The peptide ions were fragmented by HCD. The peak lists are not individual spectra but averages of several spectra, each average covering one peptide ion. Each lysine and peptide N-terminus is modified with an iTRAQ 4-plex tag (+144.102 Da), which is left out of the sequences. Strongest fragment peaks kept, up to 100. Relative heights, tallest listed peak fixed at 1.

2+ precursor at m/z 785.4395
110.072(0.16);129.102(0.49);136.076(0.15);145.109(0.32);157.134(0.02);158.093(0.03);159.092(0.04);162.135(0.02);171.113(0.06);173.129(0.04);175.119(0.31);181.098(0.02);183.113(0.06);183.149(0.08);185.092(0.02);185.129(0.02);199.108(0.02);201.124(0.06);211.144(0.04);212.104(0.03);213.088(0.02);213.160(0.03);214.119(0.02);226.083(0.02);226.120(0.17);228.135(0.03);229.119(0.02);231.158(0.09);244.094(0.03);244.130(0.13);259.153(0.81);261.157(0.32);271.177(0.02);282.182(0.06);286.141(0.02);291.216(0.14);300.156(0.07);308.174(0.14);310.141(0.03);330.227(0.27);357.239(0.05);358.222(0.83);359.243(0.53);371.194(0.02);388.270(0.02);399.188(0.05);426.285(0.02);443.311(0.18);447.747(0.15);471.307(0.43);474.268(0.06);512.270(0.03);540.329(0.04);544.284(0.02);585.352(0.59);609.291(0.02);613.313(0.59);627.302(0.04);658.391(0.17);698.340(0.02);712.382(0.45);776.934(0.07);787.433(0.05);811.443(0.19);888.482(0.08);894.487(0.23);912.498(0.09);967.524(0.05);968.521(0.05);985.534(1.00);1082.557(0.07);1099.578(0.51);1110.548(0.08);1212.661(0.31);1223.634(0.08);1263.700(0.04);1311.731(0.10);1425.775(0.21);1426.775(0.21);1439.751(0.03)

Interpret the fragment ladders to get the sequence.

At charge 2+, a precursor m/z of 785.4395 gives a neutral mass of 1568.864 Da.

We read the y series from the C-terminus, starting from water plus a proton (19.018):
y1 175.119: +156.101 = R
y3 359.243: +184.124 = possibly A + L/I (order not shown)
y4 474.268: +115.025 = D
y6 658.391: +184.123 = possibly A + L/I (order not shown)
y7 787.433: +129.042 = E
y8 888.482: +101.049 = T
y9 985.534: +97.052 = P
y10 1099.578: +114.044 = N
y11 1212.661: +113.083 = L/I
y12 1311.731: +99.070 = V
The gap from the last y ion to the whole peptide (MH+) is 258.14, which corresponds to N with the terminal +144.10

Start at 1.007 (a proton) and follow the b series from the N-terminus:
b1 259.153: +258.146 = N with the terminal +144.10
b2 358.222: +99.069 = V
b3 471.307: +113.085 = L/I
b4 585.352: +114.045 = N
b(n) 912.498: +327.146 = a gap of unknown composition

These steps get as far as NVLNPTE{184.123}D{184.124}R, leaving the gaps open. Read L as L or I.

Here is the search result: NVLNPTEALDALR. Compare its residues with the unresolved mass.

184.123 Da is AL, whose residues add up to 184.121.
184.124 Da is AL, whose residues add up to 184.121.
The whole peptide comes to 1568.864 Da, against 1568.864 measured.

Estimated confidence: firm
Marked peaks: 145.109 (whole tag), 157.134 (int AL-CO), 158.093 (y1-NH3+), 171.113 (int PT-CO), 175.119 (y1+), 181.098 (int PT-H2O), 185.129 (int AL), 199.108 (int PT), 201.124 (int LD-CO), 212.104 (int NP), 213.160 (int VL), 228.135 (int LN), 229.119 (int LD), 231.158 (a1+), 259.153 (b1+), 271.177 (y2-NH3+), 300.156 (int ALD), 330.227 (a2+), 358.222 (b2+), 359.243 (y3+), 371.194 (int ALDA), 399.188 (int PTEA), 443.311 (a3+), 471.307 (b3+), 474.268 (y4+), 512.270 (int PTEAL), 585.352 (b4+), 627.302 (int PTEALD), 658.391 (y6+), 776.934 (parent-NH3++), 787.433 (y7+), 888.482 (y8+), 894.487 (b7-H2O+), 912.498 (b7+), 967.524 (y9-H2O+), 968.521 (y9-H2O+ M+1), 985.534 (y9+), 1082.557 (y10-NH3+), 1099.578 (y10+), 1212.661 (y11+), 1311.731 (y12+)